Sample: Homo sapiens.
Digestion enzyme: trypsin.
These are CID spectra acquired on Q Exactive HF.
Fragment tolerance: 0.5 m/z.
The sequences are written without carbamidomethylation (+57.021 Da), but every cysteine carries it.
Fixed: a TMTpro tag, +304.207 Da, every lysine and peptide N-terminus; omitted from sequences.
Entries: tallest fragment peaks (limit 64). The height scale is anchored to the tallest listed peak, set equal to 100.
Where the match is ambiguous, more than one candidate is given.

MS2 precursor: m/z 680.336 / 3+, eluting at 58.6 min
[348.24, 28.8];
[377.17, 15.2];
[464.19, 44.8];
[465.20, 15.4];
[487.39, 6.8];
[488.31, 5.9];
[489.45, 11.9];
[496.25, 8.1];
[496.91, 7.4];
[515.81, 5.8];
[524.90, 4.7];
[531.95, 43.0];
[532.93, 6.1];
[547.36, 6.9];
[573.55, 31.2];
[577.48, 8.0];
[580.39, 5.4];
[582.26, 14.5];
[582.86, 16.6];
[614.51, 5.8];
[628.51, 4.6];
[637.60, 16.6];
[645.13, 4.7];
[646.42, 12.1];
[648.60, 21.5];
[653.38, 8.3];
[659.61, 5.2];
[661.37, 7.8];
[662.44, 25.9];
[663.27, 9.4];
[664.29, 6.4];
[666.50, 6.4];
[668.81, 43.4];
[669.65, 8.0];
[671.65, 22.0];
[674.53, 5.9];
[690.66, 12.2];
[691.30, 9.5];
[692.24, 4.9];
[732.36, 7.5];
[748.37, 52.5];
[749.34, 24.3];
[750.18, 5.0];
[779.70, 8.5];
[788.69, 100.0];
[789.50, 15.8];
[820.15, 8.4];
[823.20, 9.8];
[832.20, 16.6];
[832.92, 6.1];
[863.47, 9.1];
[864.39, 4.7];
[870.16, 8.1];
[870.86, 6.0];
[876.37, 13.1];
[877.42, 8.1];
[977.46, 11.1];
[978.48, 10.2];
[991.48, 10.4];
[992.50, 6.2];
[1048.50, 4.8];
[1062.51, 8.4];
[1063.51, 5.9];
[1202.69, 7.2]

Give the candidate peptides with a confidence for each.
1. EINSDQATQGNISSDR 99%

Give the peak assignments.
377.17 = y3 | 464.19 = y4 | 465.20 = y4 13C | 489.45 = y9 2+ | 496.25 = b6 2+ | 515.81 = y10-H2O 2+ | 524.90 = y10 2+ | 531.95 = b7 2+ | 547.36 = b2 | 573.55 = b8-H2O 2+ | 582.26 = b8 2+ | 646.42 = y12 2+ or b9 2+ | 661.37 = b3 | 691.30 = y6 | 692.24 = y6 13C | 748.37 = y7 or b4 | 788.69 = b12 2+ | 832.20 = b13 2+ | 863.47 = b5 | 864.39 = b5 13C | 876.37 = y8 | 877.42 = y8 13C | 977.46 = y9 | 991.48 = b6 | 992.50 = b6 13C | 1048.50 = y10 | 1062.51 = b7 | 1063.51 = b7 13C